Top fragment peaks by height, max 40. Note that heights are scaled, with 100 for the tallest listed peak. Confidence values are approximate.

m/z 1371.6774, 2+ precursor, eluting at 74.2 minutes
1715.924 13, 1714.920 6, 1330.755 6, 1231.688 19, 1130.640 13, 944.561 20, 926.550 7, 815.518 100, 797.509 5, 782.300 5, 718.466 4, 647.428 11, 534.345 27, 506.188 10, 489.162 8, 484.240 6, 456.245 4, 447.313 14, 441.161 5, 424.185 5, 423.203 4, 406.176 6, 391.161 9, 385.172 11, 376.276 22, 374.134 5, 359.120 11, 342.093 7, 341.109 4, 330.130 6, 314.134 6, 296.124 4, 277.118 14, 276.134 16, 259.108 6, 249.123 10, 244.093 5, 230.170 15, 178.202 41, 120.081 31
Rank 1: EFFQDDVFPDTAVTWEPALSAK(tmt)
Certainty: 99%
Modifications: a TMT 6/10/11-plex tag on K22
Molecular formula: C125[13C]4H185N26[15N]O39
Mass error: -0.9 ppm
Explained intensity: 86%
Backbone bonds with an ion: 14 of 21
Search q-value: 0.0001
From protein: Coronin-7 (Coro7, Q9D2V7)
Position in protein: 818-839
Observed mass: 2741.340 Da
Peak labels:
- 120.081: imm F
- 230.170: intact tag
- 244.093: internal QD
- 249.123: a2
- 259.108: b2-H2O
- 276.134: internal FQ
- 277.118: b2
- 296.124: internal PDT-H2O
- 314.134: internal PDT
- 330.130: internal DDV
- 359.120: internal QDD
- 376.276: y1
- 385.172: internal PDTA
- 391.161: internal FQD
- 406.176: b3-H2O
- 423.203: internal FFQ
- 424.185: b3
- 447.313: y2
- 484.240: internal PDTAV
- 506.188: internal FQDD
- 534.345: y3
- 647.428: y4
- 718.466: y5
- 782.300: b6
- 797.509: y6-H2O
- 815.518: y6
- 926.550: y7-H2O
- 944.561: y7
- 1130.640: y8
- 1231.688: y9
- 1330.755: y10
- 1714.920: y14
- 1715.924: y14 M+1

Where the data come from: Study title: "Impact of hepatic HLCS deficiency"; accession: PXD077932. The sample is from Mus musculus. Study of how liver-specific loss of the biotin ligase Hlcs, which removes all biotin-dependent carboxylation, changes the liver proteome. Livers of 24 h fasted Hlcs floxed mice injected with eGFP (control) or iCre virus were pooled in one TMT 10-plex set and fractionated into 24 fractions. The sample: run type: fraction series; material: liver; genotype: Hlcs floxed; time: 24 h fasted; tmt mix: eGFP-injected control and iCre-injected Hlcs liver knockout; fraction: 15. The peptides come from proteins digested with trypsin. For these measurements the instrument was Orbitrap Fusion Lumos and fragmentation was done by HCD.